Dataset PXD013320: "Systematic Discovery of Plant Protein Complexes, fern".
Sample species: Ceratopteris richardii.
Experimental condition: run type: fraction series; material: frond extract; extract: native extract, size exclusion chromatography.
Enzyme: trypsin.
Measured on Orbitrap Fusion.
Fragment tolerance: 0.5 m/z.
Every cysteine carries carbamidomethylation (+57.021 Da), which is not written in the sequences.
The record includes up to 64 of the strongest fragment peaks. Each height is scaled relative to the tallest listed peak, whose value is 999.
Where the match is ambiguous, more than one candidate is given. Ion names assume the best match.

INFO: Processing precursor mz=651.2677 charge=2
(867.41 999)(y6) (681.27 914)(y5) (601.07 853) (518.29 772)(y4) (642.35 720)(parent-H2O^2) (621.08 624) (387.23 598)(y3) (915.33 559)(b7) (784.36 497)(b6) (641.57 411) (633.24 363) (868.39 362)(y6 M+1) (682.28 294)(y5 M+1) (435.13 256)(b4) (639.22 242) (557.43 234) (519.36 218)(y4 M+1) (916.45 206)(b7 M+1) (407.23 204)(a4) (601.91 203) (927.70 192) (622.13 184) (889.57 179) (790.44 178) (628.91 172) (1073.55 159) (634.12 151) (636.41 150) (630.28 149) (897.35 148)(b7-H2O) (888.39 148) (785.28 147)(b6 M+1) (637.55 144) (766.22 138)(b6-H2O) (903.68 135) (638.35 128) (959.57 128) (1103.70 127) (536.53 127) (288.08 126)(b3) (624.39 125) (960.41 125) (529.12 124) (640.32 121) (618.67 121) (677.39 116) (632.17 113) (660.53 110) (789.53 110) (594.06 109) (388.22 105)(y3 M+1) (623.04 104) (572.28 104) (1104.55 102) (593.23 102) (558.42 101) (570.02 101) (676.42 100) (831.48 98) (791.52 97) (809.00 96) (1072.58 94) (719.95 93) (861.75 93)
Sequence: DDGFWYMPDR
Confidence in the match: 99%
Next best: none
Chemical formula: C59H76N14O18S; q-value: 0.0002; Order taken from the database: D1-G3, P8-R10